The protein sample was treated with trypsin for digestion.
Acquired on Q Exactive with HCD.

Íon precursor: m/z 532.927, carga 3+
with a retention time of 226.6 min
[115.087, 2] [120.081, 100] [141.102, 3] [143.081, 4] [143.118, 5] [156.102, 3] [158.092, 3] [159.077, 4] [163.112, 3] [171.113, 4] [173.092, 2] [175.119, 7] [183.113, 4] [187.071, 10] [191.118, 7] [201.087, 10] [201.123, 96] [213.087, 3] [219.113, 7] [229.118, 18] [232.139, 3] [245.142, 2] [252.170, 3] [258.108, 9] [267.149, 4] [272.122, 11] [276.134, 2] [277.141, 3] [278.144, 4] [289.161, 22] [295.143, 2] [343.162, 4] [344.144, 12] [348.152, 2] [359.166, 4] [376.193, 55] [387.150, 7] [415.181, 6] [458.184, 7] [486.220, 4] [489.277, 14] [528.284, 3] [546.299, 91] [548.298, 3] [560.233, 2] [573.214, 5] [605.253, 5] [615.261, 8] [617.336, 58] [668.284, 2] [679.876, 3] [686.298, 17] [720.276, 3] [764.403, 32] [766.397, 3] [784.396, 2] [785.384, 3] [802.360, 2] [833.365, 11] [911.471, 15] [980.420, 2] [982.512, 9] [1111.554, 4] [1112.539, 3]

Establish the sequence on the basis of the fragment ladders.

The precursor, m/z 532.927 with charge state 3+, has neutral mass 1595.759 Da.

y series from the C-terminal end, starting value H2O + H+ (19.018):
y1 175.119: +156.101 = R
y2 232.139: +57.020 = G
y3 289.161: +57.022 = G
y4 376.193: +87.032 = S
y5 489.277: +113.084 = L/I
y6 546.299: +57.022 = G
y7 617.336: +71.037 = A
y8 764.403: +147.067 = F
y9 911.471: +147.068 = F
y10 982.512: +71.041 = A
y11 1111.554: +129.042 = E
From the end of the y ladder to the whole peptide (MH+): 485.21 = a stretch of undetermined residues

The b ladder begins at 1.007 (a proton) and is read from the N-terminus:
b2 229.118: +228.111 = perhaps D + L/I, or E + V, or M + P (order unknown)
b3 344.144: +115.026 = D
b4 415.181: +71.037 = A
b5 486.220: +71.039 = A
b6 615.261: +129.041 = E
b7 686.298: +71.037 = A
b8 833.365: +147.067 = F

Result: [228.111]DAAEAFFAGLSGGR, incomplete where a mass is shown. Mass does not tell L from I, so L stands for either.

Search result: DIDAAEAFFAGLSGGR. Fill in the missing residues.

DI weighs 228.111, for the gap of 228.111.
Whole peptide: calculated 1595.758 Da, measured 1595.759.

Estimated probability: 99%
Assignments:
m/z 115.087: AA-CO internal
m/z 120.081: imm. F
m/z 143.081: AA internal
m/z 143.118: GL-CO internal
m/z 158.092: y1-NH3
m/z 159.077: DA-CO internal
m/z 171.113: GL internal
m/z 173.092: AE-CO internal
m/z 175.119: y1
m/z 187.071: DA internal
m/z 191.118: AF-CO internal
m/z 201.087: AE internal
m/z 201.123: a2
m/z 219.113: AF internal
m/z 229.118: b2
m/z 232.139: y2
m/z 245.142: y5++
m/z 258.108: DAA internal
m/z 267.149: FF-CO internal
m/z 272.122: AAE internal
m/z 276.134: FAG internal
m/z 289.161: y3
m/z 295.143: FF internal
m/z 343.162: AAEA internal
m/z 344.144: b3
m/z 348.152: EAF internal
m/z 359.166: y4-NH3
m/z 376.193: y4
m/z 387.150: DAAE internal
m/z 415.181: b4
m/z 486.220: b5
m/z 489.277: y5
m/z 528.284: y6-H2O
m/z 546.299: y6
m/z 615.261: b6
m/z 617.336: y7
m/z 668.284: b7-H2O
m/z 686.298: b7
m/z 764.403: y8
m/z 833.365: b8
m/z 911.471: y9
m/z 982.512: y10
m/z 1111.554: y11